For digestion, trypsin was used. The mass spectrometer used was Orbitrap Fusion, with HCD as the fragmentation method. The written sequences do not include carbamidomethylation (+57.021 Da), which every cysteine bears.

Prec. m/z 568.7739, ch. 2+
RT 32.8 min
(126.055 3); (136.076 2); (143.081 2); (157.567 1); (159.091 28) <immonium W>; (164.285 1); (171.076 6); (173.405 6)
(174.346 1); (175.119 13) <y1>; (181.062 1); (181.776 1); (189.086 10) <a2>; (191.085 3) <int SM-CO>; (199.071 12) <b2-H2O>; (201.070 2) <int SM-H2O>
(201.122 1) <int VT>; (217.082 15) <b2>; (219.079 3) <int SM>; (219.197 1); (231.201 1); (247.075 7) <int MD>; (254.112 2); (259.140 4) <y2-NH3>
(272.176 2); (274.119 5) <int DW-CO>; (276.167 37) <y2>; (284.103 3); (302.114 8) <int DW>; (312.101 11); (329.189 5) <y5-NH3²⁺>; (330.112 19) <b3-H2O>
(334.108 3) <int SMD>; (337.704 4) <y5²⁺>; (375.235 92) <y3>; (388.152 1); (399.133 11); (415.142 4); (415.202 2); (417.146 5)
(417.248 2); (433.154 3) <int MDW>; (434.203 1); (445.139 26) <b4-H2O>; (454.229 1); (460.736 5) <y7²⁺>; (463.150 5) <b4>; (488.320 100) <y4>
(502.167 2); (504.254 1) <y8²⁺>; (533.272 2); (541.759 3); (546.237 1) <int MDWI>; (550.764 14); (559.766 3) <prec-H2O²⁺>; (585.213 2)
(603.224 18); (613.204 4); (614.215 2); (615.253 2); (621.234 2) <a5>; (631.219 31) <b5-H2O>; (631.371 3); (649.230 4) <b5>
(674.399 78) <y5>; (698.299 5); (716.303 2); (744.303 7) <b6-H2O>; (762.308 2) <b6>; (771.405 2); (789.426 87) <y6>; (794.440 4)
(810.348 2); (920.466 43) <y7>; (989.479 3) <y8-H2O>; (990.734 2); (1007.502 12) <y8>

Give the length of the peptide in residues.
Number of residues: 9.

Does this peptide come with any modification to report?
None.

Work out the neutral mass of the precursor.
Neutral mass = 2 × (m/z − 1.00728) = 1135.533 Da.

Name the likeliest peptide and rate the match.
ESMDWIVTR
Reliability: confident
Alternatives: none close